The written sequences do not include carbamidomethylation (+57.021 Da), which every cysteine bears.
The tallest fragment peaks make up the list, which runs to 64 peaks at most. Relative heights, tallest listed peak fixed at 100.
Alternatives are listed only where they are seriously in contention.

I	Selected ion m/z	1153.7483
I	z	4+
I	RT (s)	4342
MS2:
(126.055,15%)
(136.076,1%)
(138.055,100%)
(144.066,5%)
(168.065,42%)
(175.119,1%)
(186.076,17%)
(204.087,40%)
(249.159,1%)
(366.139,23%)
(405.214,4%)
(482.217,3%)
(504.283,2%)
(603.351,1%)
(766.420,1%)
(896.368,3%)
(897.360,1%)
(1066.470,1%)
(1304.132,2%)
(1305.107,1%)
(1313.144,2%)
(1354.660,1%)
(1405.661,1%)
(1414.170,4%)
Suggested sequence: no reliable match
Measured neutral mass: 4610.964 Da

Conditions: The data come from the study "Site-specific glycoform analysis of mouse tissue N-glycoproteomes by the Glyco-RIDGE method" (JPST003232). The sample was prepared from Mus musculus. Conditions of this sample: material: stomach. Digestion of the proteins employed trypsin. Acquisition instrument: LTQ Orbitrap Velos.